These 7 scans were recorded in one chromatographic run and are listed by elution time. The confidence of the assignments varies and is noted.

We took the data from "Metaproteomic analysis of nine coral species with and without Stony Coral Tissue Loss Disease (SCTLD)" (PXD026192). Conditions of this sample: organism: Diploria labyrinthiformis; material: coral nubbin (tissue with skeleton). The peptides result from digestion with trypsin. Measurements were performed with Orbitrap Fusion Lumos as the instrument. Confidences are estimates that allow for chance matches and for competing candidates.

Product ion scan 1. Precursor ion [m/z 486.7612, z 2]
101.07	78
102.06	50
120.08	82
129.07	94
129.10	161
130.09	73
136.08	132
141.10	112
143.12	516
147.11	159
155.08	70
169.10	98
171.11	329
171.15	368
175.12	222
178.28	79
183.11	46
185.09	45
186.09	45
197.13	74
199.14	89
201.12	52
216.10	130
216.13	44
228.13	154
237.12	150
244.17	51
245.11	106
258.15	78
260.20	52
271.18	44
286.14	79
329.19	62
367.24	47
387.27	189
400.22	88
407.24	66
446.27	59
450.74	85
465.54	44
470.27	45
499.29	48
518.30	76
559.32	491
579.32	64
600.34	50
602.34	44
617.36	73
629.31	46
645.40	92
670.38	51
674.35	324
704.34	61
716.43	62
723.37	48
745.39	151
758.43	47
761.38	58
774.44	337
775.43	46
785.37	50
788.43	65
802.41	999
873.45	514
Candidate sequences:
1) VAGADGDLVR (prob. 0.99)
Mods: none
Precursor neutral mass: 971.508 Da
Peaks accounted for: internal AG-CO = 101.07, internal AG = 129.07, a2 = 143.12, b2 = 171.11, y1 = 175.12, b3 = 228.13, internal GDL = 286.14, y3 = 387.27, y5 = 559.32, y6 = 674.35, y7 = 745.39, y8 = 802.41, y9 = 873.45

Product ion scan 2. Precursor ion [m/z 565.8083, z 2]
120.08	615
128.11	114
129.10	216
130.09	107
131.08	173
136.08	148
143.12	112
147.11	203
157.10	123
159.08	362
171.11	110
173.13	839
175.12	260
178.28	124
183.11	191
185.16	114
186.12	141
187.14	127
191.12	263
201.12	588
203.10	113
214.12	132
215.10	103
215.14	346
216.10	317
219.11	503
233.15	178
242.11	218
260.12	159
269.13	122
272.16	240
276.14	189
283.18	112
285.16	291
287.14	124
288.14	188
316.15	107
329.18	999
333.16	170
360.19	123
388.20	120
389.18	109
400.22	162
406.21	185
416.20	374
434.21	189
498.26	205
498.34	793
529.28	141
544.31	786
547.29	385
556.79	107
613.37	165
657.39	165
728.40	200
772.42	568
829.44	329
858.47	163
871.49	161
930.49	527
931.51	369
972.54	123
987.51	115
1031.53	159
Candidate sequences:
1) VTTTDDPIIR (prob. 0.98)
Mods: none
Precursor neutral mass: 1129.602 Da
Peaks accounted for: a2 = 173.13, y1 = 175.12, b2-H2O = 183.11, b2 = 201.12, y4 = 498.34, y5 = 613.37, y6 = 728.40, y7 = 829.44, y8 = 930.49, y9 = 1031.53

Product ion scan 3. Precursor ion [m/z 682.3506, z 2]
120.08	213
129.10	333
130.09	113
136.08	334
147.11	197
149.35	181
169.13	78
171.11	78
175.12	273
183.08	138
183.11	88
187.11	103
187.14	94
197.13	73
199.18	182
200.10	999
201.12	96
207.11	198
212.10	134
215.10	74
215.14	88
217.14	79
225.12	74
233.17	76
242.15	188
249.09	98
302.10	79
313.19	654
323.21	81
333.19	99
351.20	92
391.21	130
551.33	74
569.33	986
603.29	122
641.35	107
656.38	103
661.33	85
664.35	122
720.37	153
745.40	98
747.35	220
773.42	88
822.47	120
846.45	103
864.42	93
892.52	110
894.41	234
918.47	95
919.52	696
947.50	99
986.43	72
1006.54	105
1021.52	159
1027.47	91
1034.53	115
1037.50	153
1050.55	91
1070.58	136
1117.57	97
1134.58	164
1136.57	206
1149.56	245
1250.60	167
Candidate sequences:
1) ITDSTMLQGIER (prob. 0.90)
Mods: none
Precursor neutral mass: 1362.687 Da
Peaks accounted for: y1 = 175.12, a2 = 187.14, b2-H2O = 197.13, b2 = 215.14, y7 = 846.45, y8 = 947.50, y9 = 1034.53, y10 = 1149.56, y11 = 1250.60

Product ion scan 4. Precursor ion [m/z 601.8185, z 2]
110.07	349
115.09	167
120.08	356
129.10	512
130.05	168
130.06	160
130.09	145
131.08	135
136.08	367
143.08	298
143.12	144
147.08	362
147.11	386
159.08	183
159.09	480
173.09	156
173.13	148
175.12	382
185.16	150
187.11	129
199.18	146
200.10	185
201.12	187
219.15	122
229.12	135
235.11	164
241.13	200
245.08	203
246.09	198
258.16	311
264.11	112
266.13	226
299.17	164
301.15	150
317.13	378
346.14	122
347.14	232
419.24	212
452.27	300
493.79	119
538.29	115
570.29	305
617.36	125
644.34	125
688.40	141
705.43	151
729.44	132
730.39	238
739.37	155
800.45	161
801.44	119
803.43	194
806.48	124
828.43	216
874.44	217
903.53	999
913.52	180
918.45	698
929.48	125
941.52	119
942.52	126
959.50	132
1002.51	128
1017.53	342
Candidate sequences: no confident match
Precursor neutral mass: 1201.622 Da

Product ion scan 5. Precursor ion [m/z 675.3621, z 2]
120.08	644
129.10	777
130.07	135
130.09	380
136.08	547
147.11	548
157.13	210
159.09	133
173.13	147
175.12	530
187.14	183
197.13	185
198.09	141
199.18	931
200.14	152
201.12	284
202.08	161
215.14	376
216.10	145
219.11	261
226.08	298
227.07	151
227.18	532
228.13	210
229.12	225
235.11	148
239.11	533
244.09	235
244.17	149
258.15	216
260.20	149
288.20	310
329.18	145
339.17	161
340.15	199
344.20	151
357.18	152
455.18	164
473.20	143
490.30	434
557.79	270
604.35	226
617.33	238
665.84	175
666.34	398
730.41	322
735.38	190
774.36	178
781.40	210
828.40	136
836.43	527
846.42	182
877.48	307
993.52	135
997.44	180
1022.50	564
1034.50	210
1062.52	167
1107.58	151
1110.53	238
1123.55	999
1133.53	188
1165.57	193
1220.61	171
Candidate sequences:
1) ILTGETMNPFVK (prob. 0.99)
Mods: none
Precursor neutral mass: 1348.710 Da
Peaks accounted for: imm(F) = 120.08, y1-H2O = 129.10, y1-NH3 = 130.09, y1 = 147.11, a2 = 199.18, b2 = 227.18, internal PFV = 344.20, y4 = 490.30, y5 = 604.35, y6 = 735.38, y7 = 836.43, y9 = 1022.50, y10 = 1123.55

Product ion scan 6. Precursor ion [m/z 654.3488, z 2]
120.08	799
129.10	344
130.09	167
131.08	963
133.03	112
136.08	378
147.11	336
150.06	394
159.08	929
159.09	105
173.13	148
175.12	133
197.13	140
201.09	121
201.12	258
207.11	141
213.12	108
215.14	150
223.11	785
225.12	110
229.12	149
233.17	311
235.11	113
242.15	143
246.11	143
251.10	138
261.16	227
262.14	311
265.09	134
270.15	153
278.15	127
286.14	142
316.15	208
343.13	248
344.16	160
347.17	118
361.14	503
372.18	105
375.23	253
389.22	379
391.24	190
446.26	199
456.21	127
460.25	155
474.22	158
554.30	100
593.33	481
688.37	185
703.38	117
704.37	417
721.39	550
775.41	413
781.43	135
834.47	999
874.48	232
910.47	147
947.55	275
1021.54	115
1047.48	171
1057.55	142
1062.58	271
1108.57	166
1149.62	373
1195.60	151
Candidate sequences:
1) SASDIIQFALDK (prob. 0.99)
Mods: none
Precursor neutral mass: 1306.683 Da
Peaks accounted for: imm(F) = 120.08, y1-H2O = 129.10, y1-NH3 = 130.09, a2 = 131.08, y1 = 147.11, b2 = 159.08, internal DI-CO = 201.12, internal DI = 229.12, internal IQ = 242.15, b3 = 246.11, y2 = 262.14, internal SDI = 316.15, b4-H2O = 343.13, internal QFA = 347.17, b4 = 361.14, y3 = 375.23, internal IQF = 389.22, y4 = 446.26, b5-H2O = 456.21, internal IQFA = 460.25, b5 = 474.22, y5 = 593.33, y6-H2O = 703.38, y6-NH3 = 704.37, y6 = 721.39, y7 = 834.47, y8 = 947.55, y9 = 1062.58, y10 = 1149.62

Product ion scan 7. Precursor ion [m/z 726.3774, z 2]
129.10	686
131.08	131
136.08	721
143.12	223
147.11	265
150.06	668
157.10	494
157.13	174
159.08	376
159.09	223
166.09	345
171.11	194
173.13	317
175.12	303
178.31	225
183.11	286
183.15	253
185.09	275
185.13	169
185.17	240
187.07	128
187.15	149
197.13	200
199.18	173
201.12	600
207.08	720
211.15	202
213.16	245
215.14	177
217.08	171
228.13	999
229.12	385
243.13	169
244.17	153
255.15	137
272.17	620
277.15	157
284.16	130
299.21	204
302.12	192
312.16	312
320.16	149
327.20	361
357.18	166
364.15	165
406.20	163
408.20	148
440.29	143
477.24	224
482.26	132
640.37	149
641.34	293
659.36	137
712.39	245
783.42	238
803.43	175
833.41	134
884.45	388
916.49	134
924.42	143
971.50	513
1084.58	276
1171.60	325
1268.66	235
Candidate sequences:
1) GVAVIAEYLESLGM (prob. 0.99)
Mods: none
Precursor neutral mass: 1450.740 Da
Peaks accounted for: a2 = 129.10, imm(Y) = 136.08, y1 = 150.06, b2 = 157.10, y2 = 207.08, b3 = 228.13, a4 = 299.21, y3 = 320.16, b4 = 327.20, internal AEY = 364.15, internal EYL = 406.20, b5 = 440.29, internal IAEY = 477.24, b7 = 640.37, b8 = 803.43